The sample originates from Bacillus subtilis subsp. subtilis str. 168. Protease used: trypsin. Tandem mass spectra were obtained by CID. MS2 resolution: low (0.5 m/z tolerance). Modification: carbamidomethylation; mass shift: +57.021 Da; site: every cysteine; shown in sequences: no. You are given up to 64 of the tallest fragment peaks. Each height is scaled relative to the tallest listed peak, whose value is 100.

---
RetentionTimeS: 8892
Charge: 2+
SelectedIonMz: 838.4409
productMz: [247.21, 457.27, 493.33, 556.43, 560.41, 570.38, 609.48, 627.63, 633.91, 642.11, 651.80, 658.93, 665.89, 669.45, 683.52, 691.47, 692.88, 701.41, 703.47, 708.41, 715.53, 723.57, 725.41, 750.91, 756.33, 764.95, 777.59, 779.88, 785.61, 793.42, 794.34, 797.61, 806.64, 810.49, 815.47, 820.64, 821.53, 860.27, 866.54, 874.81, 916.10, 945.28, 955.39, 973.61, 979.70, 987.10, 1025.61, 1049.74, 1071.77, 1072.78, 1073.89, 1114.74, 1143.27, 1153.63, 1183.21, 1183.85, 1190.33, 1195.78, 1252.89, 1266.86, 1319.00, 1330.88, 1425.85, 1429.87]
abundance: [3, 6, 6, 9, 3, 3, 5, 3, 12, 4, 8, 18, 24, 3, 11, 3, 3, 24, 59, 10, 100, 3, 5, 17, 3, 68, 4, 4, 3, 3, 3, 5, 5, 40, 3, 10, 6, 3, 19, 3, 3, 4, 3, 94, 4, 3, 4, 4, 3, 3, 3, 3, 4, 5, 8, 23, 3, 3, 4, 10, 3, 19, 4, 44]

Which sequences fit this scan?
LHPSDFIYPIFVVE
Assignment confidence: secure, 99%

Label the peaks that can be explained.
y2+ 247.21 | y4+ 493.33 | b11++ 665.89 | a6+ 669.45 | y6+ 703.47 | b12++ 715.53 | b13++ 764.95 | b7+ 810.49 | y7+ 866.54 | b8+ 973.61 | y8+ 979.70 | b10+ 1183.85 | b11+ 1330.88 | y12+ 1425.85 | b12+ 1429.87

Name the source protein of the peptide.
Delta-aminolevulinic acid dehydratase (hemB, P30950), residues 26 to 39.